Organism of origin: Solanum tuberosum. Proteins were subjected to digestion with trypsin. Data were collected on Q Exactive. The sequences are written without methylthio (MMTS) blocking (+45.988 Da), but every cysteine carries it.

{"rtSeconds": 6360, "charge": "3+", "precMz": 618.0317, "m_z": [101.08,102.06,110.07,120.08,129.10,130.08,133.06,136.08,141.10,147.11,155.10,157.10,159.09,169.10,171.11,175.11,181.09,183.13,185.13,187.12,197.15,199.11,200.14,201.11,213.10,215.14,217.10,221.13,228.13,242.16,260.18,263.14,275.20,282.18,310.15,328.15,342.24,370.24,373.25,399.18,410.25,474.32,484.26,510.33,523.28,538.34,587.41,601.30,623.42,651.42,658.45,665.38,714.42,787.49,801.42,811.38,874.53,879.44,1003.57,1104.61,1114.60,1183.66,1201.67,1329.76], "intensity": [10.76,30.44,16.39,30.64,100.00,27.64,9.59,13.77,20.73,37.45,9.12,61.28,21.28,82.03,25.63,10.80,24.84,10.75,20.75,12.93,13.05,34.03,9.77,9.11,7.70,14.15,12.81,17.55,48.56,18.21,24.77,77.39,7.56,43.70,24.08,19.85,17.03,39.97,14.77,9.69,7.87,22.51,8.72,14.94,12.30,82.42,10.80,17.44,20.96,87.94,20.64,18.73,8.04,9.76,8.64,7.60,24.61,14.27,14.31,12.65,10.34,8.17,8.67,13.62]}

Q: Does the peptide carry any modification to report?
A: Nope.

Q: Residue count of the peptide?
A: Number of residues: 18.

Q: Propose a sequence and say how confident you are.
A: KGAIPALPTESEALTLLK
Posterior probability: 99%
Alternatives: nothing close

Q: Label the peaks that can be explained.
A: 102.06 -> imm E, 129.10 -> y1-H2O, 147.11 -> y1, 169.10 -> b2-NH3, 370.24 -> b4, 538.34 -> b6, 587.41 -> y5, 623.42 -> a7, 651.42 -> b7, 658.45 -> y6, 787.49 -> y7, 874.53 -> y8, 1003.57 -> y9, 1104.61 -> y10, 1183.66 -> y11-H2O, 1201.67 -> y11

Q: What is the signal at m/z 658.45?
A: The m/z 658.45 peak is y6, meaning the last 6 residues (ALTLLK), charge 1+.

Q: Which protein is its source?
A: Fructokinase (P37829), residues 299 to 316; it is shared, with other genes numbering 2.

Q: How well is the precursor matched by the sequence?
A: The calculated m/z is 618.0312, so the error is +0.8 ppm.

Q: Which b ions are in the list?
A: b4, b6 and b7.